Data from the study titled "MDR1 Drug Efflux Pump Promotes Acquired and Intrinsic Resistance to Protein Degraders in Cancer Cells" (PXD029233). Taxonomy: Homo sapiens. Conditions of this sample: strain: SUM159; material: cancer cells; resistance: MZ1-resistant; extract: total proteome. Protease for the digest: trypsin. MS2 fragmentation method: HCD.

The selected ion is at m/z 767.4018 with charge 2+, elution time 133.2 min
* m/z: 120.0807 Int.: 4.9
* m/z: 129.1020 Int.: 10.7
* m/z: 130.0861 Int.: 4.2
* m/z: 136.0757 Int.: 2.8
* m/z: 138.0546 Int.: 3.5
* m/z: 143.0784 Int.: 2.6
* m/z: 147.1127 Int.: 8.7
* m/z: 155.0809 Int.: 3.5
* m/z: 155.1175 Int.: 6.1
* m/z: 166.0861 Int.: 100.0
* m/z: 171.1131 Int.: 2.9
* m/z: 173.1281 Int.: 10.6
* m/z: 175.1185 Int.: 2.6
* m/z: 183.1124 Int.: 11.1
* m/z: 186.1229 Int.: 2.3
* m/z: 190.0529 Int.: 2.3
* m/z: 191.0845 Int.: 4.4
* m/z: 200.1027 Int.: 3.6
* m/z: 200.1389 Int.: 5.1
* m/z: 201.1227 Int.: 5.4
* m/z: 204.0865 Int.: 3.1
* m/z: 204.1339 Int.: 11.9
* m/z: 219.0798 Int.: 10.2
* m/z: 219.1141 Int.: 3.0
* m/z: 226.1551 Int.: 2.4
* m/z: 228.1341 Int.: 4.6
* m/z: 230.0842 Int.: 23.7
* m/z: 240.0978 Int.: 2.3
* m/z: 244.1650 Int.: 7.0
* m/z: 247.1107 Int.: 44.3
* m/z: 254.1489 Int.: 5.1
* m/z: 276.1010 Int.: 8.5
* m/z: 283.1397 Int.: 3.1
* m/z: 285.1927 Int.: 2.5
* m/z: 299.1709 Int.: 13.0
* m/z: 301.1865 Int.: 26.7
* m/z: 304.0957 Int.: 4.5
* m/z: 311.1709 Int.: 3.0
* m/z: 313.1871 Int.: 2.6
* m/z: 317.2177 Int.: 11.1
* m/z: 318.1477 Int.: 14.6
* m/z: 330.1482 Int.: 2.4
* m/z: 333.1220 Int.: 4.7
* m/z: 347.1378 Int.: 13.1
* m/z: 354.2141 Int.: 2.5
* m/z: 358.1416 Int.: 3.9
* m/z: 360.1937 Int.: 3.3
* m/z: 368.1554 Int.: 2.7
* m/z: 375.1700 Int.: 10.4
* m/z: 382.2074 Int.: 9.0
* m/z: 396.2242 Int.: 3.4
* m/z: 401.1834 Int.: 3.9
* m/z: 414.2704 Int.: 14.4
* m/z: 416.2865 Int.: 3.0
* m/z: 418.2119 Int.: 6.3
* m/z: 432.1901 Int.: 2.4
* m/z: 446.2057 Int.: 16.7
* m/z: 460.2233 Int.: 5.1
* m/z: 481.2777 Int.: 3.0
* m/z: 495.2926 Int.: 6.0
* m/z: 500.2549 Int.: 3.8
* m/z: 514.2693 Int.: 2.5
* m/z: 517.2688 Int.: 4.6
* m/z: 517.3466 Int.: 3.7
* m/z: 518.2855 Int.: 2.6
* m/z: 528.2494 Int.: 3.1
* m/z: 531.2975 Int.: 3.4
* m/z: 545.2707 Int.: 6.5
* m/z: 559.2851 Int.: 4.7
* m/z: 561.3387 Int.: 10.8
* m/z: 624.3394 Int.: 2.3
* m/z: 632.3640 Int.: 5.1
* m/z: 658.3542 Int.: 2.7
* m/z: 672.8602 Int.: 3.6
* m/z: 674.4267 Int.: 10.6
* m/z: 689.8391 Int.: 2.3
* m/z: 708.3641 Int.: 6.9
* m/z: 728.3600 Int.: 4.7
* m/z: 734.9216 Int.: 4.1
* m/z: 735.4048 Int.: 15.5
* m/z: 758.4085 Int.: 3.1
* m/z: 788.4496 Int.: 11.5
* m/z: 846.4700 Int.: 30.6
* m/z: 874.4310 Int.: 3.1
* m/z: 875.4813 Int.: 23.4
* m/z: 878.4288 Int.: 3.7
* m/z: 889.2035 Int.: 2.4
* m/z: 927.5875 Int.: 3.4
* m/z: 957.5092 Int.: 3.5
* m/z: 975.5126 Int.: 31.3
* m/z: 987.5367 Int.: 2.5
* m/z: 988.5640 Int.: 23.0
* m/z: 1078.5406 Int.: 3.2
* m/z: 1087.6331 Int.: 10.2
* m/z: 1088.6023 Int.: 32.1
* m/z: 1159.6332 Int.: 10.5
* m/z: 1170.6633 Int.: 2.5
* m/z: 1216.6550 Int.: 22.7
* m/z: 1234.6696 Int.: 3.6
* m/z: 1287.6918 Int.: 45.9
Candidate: VM(ox)AGALEGDLFIGPK (50%); or VM(ox)AGALEGDIFIGPK (50%)
These differ only by I and L, which have the same mass.
Neutral mass: 1532.789 Da
Peak assignments under the best match:
1287.6918: y13
247.1107: b2
1088.6023: y10
975.5126: y9
846.4700: y8
301.1865: y3
1216.6550: y12
446.2057: b5
735.4048: prec-CH4SO^2+
318.1477: b3
414.2704: y4
347.1378: M(ox)AGA internal
183.1124: b2-CH4SO
561.3387: y5
129.1020: y1-H2O
674.4267: y6
1159.6332: y11
375.1700: b4
219.0798: M(ox)A internal
382.2074: b5-CH4SO
147.1127: y1
276.1010: M(ox)AG internal
244.1650: y2
418.2119: a5
495.2926: b6-CH4SO
254.1489: b3-CH4SO
120.0807: immonium F
559.2851: b6
191.0845: M(ox)A-CO internal
130.0861: y1-NH3
200.1027: AGA internal
957.5092: y9-H2O
155.0809: GP internal
531.2975: a6
219.1141: a2
311.1709: b4-CH4SO
171.1131: IG internal
313.1871: AGAL internal
226.1551: y2-H2O